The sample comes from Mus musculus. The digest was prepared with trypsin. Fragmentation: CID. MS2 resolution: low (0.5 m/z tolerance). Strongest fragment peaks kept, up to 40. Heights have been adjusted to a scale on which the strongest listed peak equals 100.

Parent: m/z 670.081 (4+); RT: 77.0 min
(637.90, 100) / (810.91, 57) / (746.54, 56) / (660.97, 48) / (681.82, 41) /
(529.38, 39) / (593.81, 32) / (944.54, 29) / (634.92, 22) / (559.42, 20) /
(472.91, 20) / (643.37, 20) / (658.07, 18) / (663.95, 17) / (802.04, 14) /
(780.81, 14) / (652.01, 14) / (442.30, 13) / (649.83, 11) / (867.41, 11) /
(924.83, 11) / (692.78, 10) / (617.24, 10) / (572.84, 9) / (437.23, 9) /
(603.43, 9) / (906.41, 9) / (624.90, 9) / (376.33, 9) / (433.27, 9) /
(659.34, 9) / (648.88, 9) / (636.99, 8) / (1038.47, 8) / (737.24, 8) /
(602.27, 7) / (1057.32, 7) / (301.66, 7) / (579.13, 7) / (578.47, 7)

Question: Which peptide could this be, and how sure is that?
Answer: [TMT6plex]-VISGDQDLEENMDEDRPEK[TMT6plex]
Confidence: almost certain, 99%

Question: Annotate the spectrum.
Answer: {"810.91": "y11^2+", "746.54": "y10^2+", "681.82": "y9^2+", "529.38": "b3", "593.81": "b9^2+", "944.54": "b7", "559.42": "y7^2+", "802.04": "y11-H2O^2+", "780.81": "b12^2+", "442.30": "b2", "867.41": "y12^2+", "924.83": "y13^2+", "617.24": "y13^3+", "437.23": "y5^2+", "624.90": "y8^2+", "376.33": "y1", "1038.47": "b16^2+", "737.24": "y10-H2O^2+", "602.27": "y3", "301.66": "y3^2+"}

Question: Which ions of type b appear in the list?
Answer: b2, b3, b7, b9, b12 and b16.